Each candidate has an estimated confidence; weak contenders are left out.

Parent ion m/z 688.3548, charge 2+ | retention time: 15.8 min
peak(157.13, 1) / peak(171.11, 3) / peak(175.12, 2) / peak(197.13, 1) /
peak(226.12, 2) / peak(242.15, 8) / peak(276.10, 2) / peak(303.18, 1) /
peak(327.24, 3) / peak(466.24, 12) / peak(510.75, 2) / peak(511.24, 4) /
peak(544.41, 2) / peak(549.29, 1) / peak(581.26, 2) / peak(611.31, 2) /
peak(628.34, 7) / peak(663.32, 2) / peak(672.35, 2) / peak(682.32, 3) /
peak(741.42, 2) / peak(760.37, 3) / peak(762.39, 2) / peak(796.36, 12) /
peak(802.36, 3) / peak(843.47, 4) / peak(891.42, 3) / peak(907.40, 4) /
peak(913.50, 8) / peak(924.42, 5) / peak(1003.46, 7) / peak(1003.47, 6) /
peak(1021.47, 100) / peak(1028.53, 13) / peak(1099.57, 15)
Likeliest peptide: LGAIPQNTN[Deamidated]YQR, probability 0.99
Modified residues: deamidation on N9
Precursor mass error: +4.3 ppm
Intensity explained: 65%
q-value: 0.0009
Precursor neutral mass: 1374.695 Da
Peak labels:
171.11 b2
175.12 y1
226.12 internal PQ
242.15 b3
303.18 y2
466.24 y3
511.24 y8 2+
581.26 y4
682.32 y5
796.36 y6
924.42 y7
1003.46 y8-H2O
1021.47 y8

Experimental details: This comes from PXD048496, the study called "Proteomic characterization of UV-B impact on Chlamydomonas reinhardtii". Biological source: Chlamydomonas reinhardtii. Conditions of this sample: material: cells, membrane-enriched pellet; treatment: UV-B; time: 16 h; medium: High Salt Medium. Peptides were produced with trypsin as the protease. Acquired on Q Exactive HF.